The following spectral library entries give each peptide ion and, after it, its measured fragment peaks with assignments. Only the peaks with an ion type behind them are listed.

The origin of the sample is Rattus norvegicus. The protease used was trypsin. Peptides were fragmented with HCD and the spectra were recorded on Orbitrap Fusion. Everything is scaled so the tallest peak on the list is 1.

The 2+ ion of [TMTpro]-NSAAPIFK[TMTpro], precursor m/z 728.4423
    120.081 (0.047) immonium F
    183.149 (0.056) internal-PI-CO
    211.144 (0.053) internal-PI
    305.215 (0.345) intact tag
    391.263 (0.070) a(1)
    419.258 (0.276) b(1)
    451.320 (0.572) y(1)
    478.295 (0.058) a(2)
    488.279 (0.038) b(2)-H2O
    506.289 (0.261) b(2)
    549.332 (0.234) a(3)
    559.316 (0.068) b(3)-H2O
    577.327 (0.669) b(3)
    598.389 (0.409) y(2)
    620.369 (0.196) a(4)
    631.337 (0.041) b(4)-NH3
    648.364 (1.000) b(4)
    711.473 (0.047) y(3)
    719.932 (0.039) precursor-NH3²⁺
    745.416 (0.076) b(5)
    808.525 (0.855) y(4)
    830.505 (0.072) a(6)
    858.501 (0.215) b(6)
    879.562 (0.207) y(5)
    950.599 (0.055) y(6)
    977.575 (0.030) a(7)
    1005.568 (0.082) b(7)
    1037.632 (0.067) y(7)
Probability correct: 99%

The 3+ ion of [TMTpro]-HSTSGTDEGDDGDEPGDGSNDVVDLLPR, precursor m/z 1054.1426
    175.119 (0.297) y(1)
    245.077 (0.121) internal-DE
    255.145 (0.312) y(2)-NH3
    270.108 (0.227) internal-PGD
    272.172 (1.000) y(2)
    288.083 (0.144) internal-GDD
    305.214 (0.213) intact tag
    350.191 (0.094) b(4)-H2O²⁺
    378.701 (0.091) b(5)-H2O²⁺
    385.256 (0.363) y(3)
    414.162 (0.087) internal-PGDGS
    414.278 (0.240) a(1)
    429.225 (0.147) b(6)-H2O²⁺
    442.273 (0.656) b(1)
    486.738 (0.252) b(7)-H2O²⁺
    495.744 (0.582) b(7)²⁺
    498.340 (0.979) y(4)
    529.305 (0.324) b(2)
    560.264 (0.162) b(8)²⁺
    588.777 (0.092) b(9)²⁺
    612.342 (0.135) b(3)-H2O
    613.366 (0.527) y(5)
    630.352 (0.302) b(3)
    646.289 (0.177) b(10)²⁺
    703.802 (0.133) b(11)²⁺
    712.435 (0.426) y(6)
    717.385 (0.182) b(4)
    727.367 (0.519) y(14)²⁺
    774.406 (0.130) b(5)
    780.822 (0.120) b(13)-H2O²⁺
    789.826 (0.234) b(13)²⁺
    811.502 (0.439) y(7)
    854.346 (0.116) b(14)²⁺
    875.454 (0.100) b(6)
    926.528 (0.177) y(8)
    990.479 (0.330) b(7)
    1040.572 (0.211) y(9)
    1119.520 (0.154) b(8)
    1184.625 (0.371) y(11)
    1299.653 (0.105) y(12)
    1356.673 (0.221) y(13)
    1453.726 (0.557) y(14)
Probability correct: 99%